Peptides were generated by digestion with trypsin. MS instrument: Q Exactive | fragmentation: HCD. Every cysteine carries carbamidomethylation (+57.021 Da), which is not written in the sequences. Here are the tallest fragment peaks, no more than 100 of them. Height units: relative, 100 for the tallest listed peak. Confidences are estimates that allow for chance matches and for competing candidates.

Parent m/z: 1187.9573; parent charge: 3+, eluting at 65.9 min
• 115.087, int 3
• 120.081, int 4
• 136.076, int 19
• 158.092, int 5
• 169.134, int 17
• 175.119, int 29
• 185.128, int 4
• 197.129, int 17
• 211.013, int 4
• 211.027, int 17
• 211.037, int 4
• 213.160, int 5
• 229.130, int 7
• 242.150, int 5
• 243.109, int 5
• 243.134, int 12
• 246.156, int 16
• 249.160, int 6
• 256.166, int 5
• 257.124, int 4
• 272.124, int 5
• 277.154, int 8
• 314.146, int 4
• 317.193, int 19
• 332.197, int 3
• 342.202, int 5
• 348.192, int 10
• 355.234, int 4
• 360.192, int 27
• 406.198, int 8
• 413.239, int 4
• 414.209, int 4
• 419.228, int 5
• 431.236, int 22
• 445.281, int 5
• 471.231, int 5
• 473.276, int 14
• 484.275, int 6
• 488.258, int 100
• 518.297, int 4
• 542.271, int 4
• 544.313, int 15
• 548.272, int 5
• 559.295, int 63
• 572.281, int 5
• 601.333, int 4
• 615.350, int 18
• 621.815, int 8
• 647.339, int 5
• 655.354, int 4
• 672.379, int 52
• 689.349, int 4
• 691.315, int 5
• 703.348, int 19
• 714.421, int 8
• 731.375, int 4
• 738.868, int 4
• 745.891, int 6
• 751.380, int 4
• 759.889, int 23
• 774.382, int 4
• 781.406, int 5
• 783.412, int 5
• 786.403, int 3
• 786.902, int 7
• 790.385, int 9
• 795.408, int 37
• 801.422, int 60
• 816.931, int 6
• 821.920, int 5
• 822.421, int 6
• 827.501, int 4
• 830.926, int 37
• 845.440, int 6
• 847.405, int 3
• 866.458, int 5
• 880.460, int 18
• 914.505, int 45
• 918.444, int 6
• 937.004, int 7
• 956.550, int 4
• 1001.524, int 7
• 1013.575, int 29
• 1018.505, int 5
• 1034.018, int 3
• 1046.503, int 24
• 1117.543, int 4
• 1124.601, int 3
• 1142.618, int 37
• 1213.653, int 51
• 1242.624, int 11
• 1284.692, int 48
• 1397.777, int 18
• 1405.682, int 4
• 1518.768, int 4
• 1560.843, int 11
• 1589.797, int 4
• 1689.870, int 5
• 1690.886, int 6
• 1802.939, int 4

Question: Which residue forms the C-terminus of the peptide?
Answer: Arginine (R).

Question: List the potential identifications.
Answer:
#1 GNYAERVGAGAPVYLAAVLEYLAAEVLELAGNAAR: 98%

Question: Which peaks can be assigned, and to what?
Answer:
| m/z | ion |
|---|---|
| 488.258 | y5 |
| 559.295 | y6 |
| 801.422 | y8 |
| 672.379 | y7 |
| 1213.653 | y12 |
| 1284.692 | y13 |
| 914.505 | y9 |
| 795.408 | b16(2+) |
| 830.926 | b17(2+) |
| 1142.618 | y11 |
| 175.119 | y1 |
| 1013.575 | y10 |
| 360.192 | int PVY |
| 1046.503 | b11 |
| 759.889 | b15(2+) |
| 431.236 | y4 |
| 703.348 | b14(2+) |
| 136.076 | immonium Y |
| 317.193 | y3 |
| 1397.777 | y14 |
| 615.350 | int PVYLAA |
| 880.460 | b18(2+) |
| 169.134 | int PV-CO |
| 197.129 | int PV |
| 246.156 | y2 |
| 544.313 | int PVYLA |
| 473.276 | int PVYL |
| 243.134 | int LE |
| 1242.624 | b13 |
| 1560.843 | y15 |
| 348.192 | int YLA |
| 790.385 | b7 |
| 406.198 | int LEY |
| 277.154 | int YL |
| 621.815 | b13(2+) |
| 1001.524 | b20(2+) |
| 937.004 | b19(2+) |
| 229.130 | y2-NH3 |
| 786.902 | b16-NH3(2+) |
| 845.440 | y16(2+) |
| 249.160 | int YL-CO |
| 1690.886 | y16+i |
| 918.444 | b9 |
| 822.421 | b17-NH3(2+) |
| 419.228 | int YLAA |
| 1018.505 | a11 |
| 691.315 | b6 |
| 213.160 | int VL |
| 158.092 | y1-NH3 |
| 783.412 | y8-H2O |
| 821.920 | b17-H2O(2+) |
| 1689.870 | y16 |
| 242.150 | int AAV |
| 471.231 | y5-NH3 |
| 256.166 | int LAA |
| 243.109 | int AGN |
| 342.202 | int VLE |
| 572.281 | b12(2+) |
| 272.124 | int AAE |
| 1405.682 | b14 |
| 185.128 | int LA |
| 1589.797 | b16 |
| 413.239 | int AVLE |
| 1518.768 | b15 |
| 355.234 | int LAAV |
| 257.124 | int NAA |
| 414.209 | y4-NH3 |
| 314.146 | int AGNA |
| 542.271 | y6-NH3 |
| 751.380 | b15-NH3(2+) |
| 655.354 | y7-NH3 |
| 786.403 | b16-H2O(2+) |
| 1124.601 | y11-H2O |
| 847.405 | b8 |